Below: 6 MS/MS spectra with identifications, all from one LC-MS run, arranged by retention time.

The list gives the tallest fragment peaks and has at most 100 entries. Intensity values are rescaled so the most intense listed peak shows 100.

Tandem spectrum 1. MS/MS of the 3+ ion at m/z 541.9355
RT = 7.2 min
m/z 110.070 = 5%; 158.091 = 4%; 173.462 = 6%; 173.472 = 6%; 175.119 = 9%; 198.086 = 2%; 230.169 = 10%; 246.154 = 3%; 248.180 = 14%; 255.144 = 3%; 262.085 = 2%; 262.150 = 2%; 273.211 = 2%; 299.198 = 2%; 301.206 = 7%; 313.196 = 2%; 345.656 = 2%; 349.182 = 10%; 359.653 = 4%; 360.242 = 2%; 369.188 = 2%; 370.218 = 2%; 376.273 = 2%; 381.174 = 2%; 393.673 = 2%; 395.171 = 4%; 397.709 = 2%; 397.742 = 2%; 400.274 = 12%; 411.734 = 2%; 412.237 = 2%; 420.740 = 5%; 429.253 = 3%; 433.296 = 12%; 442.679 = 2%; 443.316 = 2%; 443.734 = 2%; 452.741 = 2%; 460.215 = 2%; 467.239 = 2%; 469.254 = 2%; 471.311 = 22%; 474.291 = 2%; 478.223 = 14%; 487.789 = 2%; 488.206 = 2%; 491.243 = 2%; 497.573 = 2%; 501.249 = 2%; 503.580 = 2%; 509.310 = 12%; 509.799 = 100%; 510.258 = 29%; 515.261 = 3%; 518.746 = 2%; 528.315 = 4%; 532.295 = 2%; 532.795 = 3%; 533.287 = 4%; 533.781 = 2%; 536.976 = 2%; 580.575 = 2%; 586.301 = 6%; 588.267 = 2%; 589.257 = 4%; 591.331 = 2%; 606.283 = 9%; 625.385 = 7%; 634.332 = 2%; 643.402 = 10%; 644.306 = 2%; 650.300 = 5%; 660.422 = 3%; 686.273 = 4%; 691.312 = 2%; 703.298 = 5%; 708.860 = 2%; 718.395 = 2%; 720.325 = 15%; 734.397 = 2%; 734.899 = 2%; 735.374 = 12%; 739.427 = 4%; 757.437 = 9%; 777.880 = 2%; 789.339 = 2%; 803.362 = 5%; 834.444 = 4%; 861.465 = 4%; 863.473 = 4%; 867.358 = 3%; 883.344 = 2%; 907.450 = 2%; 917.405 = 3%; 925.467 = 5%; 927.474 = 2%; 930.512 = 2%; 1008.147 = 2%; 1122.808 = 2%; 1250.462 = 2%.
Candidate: [+229.1629]-AVAATNM[+15.9949]NQESSR
Confidence: 99%
Chemical formula: C61[13C]4H111N20[15N]O25S | Cleavages seen: 10 of 12 | Source protein: Kinesin-like protein (CTHT_0034320, G0S663)
Peaks accounted for: y1 175.119, y2 262.150, y3 349.182, y4 478.223, y5 606.283, y6 720.325, y7 867.358, b1 301.206, b2 400.274, b3 471.311, b6 757.437, y1-NH3 158.091, y4-H2O 460.215, y5-H2O 588.267, y5-NH3 589.257, y6-NH3 703.298, y7-CH4SO 803.362, y8-CH4SO 917.405, b5-H2O 625.385, b6-H2O 739.427, a1 273.211, a3 443.316, whole tag 230.169

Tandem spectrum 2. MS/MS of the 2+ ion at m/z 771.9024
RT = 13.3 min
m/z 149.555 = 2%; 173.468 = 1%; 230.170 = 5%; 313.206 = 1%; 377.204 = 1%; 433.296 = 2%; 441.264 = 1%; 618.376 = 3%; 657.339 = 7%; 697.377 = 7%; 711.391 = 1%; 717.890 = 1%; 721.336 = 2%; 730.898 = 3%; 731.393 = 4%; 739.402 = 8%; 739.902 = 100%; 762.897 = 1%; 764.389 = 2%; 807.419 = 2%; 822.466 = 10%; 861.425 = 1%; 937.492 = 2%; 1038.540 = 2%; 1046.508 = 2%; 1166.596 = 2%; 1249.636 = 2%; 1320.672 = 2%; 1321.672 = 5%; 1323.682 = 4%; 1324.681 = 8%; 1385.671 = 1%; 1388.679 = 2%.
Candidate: [+229.1629]-M[+15.9949]QTDGFGQGK[+229.1629]
Confidence: 90%
Chemical formula: C60[13C]8H109N15[15N]2O21S | Cleavages seen: 6 of 9 | Source protein: Carrier protein (Ymc1)-like protein (CTHT_0016270, G0S278)
Peaks accounted for: y2 433.296, y4 618.376, y6 822.466, y7 937.492, y8 1038.540, y9 1166.596, b1 377.204, b4 721.336, b2-CH4SO 441.264, b4-CH4SO 657.339, b6-CH4SO 861.425, b8-CH4SO 1046.508, precursor-CH4SO 2+ 739.902, precursor-H2O 2+ 762.897, whole tag 230.170

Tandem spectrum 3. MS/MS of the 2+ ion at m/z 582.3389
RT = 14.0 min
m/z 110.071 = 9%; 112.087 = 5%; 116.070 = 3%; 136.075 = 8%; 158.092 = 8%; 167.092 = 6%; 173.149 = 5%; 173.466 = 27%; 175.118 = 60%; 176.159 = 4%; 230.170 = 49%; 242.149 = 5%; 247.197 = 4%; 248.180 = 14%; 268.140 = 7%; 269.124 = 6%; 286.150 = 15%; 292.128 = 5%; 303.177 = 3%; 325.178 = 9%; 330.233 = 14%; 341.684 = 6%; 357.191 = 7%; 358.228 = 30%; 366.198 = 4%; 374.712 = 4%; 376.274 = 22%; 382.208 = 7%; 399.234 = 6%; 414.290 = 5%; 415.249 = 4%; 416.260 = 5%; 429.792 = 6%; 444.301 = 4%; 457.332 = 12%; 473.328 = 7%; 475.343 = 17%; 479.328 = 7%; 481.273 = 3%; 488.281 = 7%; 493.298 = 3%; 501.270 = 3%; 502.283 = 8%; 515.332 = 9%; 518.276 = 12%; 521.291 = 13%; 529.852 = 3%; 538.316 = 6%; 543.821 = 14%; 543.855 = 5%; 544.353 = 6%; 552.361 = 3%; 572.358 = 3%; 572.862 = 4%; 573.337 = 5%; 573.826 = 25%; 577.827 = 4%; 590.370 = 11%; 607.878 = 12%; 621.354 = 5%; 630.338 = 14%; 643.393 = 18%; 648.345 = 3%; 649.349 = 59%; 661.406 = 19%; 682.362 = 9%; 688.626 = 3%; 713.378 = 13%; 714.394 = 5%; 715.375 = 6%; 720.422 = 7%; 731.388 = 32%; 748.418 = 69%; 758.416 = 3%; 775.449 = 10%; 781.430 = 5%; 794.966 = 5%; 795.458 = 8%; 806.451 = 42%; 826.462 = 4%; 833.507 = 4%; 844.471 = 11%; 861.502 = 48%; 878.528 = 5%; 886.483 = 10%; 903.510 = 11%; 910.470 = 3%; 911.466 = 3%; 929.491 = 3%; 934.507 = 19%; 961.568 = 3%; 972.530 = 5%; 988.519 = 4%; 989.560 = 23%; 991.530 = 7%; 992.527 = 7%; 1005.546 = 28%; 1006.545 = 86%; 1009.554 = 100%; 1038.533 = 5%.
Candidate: [+229.1629]-QYQVLQR
Confidence: 99%
Chemical formula: C49[13C]4H87N14[15N]O14 | Cleavages seen: 6 of 6 | Source protein: Ste24 endopeptidase (CTHT_0065460, G0SG88)
Peaks accounted for: y1 175.118, y2 303.177, y3 416.260, y4 515.332, y5 643.393, y6 806.451, b1 358.228, b2 521.291, b3 649.349, b4 748.418, b5 861.502, b6 989.560, y1-NH3 158.092, y2-NH3 286.150, y3-NH3 399.234, b4-NH3 731.388, b5-NH3 844.471, b6-NH3 972.530, a1 330.233, a2 493.298, a3 621.354, a4 720.422, a5 833.507, a6 961.568, precursor-H2O 2+ 573.337, precursor-NH3 2+ 573.826, imm(R-NH3) 112.087, imm(Y) 136.075, whole tag 230.170

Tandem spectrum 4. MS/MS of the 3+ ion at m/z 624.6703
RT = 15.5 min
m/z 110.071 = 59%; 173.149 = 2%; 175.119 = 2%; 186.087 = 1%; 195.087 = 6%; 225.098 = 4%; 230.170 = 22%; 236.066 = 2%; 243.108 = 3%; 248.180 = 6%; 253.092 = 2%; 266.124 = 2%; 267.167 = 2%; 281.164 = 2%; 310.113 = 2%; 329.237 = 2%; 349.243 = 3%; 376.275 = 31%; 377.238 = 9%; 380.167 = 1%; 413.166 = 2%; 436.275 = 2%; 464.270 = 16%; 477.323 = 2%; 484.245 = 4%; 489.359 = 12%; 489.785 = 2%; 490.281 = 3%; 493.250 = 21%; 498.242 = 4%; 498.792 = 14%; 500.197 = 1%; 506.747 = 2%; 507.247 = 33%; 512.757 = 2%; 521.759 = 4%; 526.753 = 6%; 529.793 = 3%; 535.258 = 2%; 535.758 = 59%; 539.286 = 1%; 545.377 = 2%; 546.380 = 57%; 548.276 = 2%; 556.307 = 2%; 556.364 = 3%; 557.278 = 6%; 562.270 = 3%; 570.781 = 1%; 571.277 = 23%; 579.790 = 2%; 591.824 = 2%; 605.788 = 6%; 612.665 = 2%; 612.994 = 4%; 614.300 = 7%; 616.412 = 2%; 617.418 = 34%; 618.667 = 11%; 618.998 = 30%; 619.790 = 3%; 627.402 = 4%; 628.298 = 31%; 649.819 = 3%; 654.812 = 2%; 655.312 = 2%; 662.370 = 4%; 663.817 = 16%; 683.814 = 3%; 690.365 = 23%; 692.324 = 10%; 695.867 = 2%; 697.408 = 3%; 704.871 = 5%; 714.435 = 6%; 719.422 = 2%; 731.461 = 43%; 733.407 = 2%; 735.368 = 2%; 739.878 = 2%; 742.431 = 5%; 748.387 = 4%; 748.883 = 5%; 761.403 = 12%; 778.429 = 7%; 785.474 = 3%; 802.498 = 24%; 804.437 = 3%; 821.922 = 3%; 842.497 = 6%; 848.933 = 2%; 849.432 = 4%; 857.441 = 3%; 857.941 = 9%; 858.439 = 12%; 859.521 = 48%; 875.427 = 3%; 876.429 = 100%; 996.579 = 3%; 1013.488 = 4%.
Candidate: [+229.1629]-FSPEADHGANAGLK[+229.1629]
Confidence: 99%
Chemical formula: C77[13C]8H132N20[15N]2O25 | Cleavages seen: 12 of 13 | Source protein: Peroxidase (CTHT_0054130, G0SBM7)
Peaks accounted for: y1 376.275, y2 489.359, y3 546.380, y4 617.418, y5 731.461, y6 802.498, y7 859.521, y8 996.579, y8 2+ 498.792, y9 2+ 556.307, y10 2+ 591.824, y12 2+ 704.871, y13 2+ 748.387, b1 377.238, b2 464.270, b4 690.365, b5 761.403, b6 876.429, b7 1013.488, b7 2+ 507.247, b8 2+ 535.758, b9 2+ 571.277, b10 2+ 628.298, b11 2+ 663.817, b12 2+ 692.324, y5-NH3 714.435, y6-NH3 785.474, y7-NH3 842.497, y8-NH3 2+ 490.281, y12-H2O 2+ 695.867, b7-H2O 2+ 498.242, b8-H2O 2+ 526.753, b9-H2O 2+ 562.270, b10-NH3 2+ 619.790, b11-H2O 2+ 654.812, b12-NH3 2+ 683.814, a1 349.243, a2 436.275, a4 662.370, a5 733.407, precursor-H2O 3+ 618.667, precursor-NH3 3+ 618.998, int. AN 186.087, int. HG 195.087, int. DH-CO 225.098, int. GAN 243.108, int. DH 253.092, int. HGA 266.124, int. DHG 310.113, int. HGAN 380.167, int. PEAD 413.166, imm(H) 110.071, whole tag 230.170, b11-H2O 2+ isotope 655.312, y13 2+ isotope 748.883

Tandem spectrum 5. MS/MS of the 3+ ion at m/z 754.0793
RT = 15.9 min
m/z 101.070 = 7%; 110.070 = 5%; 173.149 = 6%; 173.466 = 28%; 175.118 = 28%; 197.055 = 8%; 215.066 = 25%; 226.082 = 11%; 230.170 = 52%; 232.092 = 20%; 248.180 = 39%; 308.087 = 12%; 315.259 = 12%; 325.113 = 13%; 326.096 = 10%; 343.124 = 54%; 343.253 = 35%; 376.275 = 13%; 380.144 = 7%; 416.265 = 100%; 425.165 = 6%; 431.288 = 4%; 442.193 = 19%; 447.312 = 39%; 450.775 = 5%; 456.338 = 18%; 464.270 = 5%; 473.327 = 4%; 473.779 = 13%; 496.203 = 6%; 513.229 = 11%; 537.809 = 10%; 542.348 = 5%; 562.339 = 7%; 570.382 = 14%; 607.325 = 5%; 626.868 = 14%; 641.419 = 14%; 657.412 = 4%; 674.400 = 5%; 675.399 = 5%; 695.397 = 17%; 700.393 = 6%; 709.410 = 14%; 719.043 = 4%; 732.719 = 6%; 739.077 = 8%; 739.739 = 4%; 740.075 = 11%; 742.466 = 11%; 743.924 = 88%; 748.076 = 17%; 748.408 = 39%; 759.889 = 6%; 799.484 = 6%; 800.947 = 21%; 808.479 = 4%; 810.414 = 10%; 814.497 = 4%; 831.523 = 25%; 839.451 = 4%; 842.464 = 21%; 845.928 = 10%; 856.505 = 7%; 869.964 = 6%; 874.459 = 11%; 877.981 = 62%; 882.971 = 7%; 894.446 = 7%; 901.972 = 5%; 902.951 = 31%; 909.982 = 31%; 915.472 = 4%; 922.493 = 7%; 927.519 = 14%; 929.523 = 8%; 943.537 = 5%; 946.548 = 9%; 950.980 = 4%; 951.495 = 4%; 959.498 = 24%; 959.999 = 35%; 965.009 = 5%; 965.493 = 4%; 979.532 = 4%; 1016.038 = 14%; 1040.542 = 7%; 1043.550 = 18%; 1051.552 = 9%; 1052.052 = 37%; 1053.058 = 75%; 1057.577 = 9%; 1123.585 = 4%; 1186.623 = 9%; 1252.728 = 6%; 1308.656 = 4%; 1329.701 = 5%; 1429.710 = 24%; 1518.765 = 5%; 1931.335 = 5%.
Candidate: [+229.1629]-LINATGGSNEQDGK[+229.1629]LER
Confidence: 99%
Chemical formula: C89[13C]8H164N26[15N]2O33 | Cleavages seen: 14 of 16 | Source protein: NEDD8-activating enzyme E1 regulatory subunit (CTHT_0033830, G0S5W2)
Peaks accounted for: y1 175.118, y5 831.523, y5 2+ 416.265, y6 946.548, y6 2+ 473.779, y7 2+ 537.809, y12 1518.765, y12 2+ 759.889, y13 2+ 810.414, y14 2+ 845.928, y15 2+ 902.951, y16 2+ 959.498, b1 343.253, b2 456.338, b3 570.382, b4 641.419, b5 742.466, b6 799.484, b7 856.505, b8 943.537, b9 1057.577, b10 1186.623, b12 1429.710, b14 2+ 922.493, b16 2+ 1043.550, y5-NH3 814.497, y6-NH3 929.523, y15-NH3 2+ 894.446, y16-NH3 2+ 950.980, b9-NH3 1040.542, a1 315.259, precursor-H2O 3+ 748.076, precursor-NH3 3+ 748.408, int. GK[+229.1629]LE 657.412, imm(Q) 101.070, whole tag 230.170, y16 2+ isotope 959.999

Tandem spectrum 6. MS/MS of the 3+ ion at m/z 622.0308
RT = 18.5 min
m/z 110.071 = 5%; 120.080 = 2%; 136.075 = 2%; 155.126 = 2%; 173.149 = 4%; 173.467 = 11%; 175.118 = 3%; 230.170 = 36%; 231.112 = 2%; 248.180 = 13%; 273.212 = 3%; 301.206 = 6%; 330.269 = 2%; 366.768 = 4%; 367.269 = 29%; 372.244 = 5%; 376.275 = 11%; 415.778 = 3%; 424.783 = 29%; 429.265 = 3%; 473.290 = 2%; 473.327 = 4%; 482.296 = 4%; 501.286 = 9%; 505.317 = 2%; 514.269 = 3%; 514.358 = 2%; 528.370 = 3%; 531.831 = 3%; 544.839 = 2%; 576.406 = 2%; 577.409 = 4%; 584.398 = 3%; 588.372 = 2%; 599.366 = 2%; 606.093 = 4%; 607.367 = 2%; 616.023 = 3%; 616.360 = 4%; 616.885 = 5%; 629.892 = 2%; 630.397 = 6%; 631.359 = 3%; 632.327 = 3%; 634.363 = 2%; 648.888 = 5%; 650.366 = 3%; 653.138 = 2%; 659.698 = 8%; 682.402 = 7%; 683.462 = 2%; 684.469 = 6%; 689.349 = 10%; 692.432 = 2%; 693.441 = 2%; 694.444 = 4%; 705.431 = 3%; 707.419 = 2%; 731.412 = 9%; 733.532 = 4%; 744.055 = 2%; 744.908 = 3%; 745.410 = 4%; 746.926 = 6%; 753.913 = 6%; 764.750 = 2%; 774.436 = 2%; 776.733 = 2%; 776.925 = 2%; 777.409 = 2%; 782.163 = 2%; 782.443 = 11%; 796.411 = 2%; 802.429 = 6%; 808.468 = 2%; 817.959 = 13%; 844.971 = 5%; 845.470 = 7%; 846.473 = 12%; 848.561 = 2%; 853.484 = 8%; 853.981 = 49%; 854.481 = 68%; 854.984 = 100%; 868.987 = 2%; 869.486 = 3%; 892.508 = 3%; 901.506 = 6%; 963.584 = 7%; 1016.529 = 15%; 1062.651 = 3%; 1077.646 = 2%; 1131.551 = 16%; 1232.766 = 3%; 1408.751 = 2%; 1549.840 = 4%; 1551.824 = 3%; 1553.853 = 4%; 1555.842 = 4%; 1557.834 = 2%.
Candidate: [+229.1629]-AAEMGLVDDK[+229.1629]K[+229.1629]
Confidence: 99%
Chemical formula: C73[13C]12H145N16[15N]3O24S | Cleavages seen: 10 of 10 | Source protein: Small ribosomal subunit protein uS5m (CTHT_0005690, G0RY75)
Peaks accounted for: y1 376.275, y2 733.532, y2 2+ 367.269, y3 848.561, y3 2+ 424.783, y4 963.584, y4 2+ 482.296, y5 1062.651, y5 2+ 531.831, y6 2+ 588.372, y7 1232.766, y7 2+ 616.885, y8 2+ 682.402, y9 2+ 746.926, y10 2+ 782.443, b1 301.206, b2 372.244, b3 501.286, b4 632.327, b5 689.349, b6 802.429, b7 901.506, b8 1016.529, b9 1131.551, b10 2+ 744.908, y3-H2O 2+ 415.778, a1 273.212, a3 473.290, a6 774.436, precursor-H2O 3+ 616.023, precursor-NH3 3+ 616.360, whole tag 230.170, b10 2+ isotope 745.410

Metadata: The sample was sourced from Thermochaetoides thermophila. Sample conditions: strain: CGMCC 3.17990; material: mycelium; medium: CCM medium; time: 3 days growth; temperature: 30, 50 and 55 °C mixed in one TMT set; fraction: 16. The peptides come from proteins digested with trypsin. Measured on Q Exactive Plus (HCD).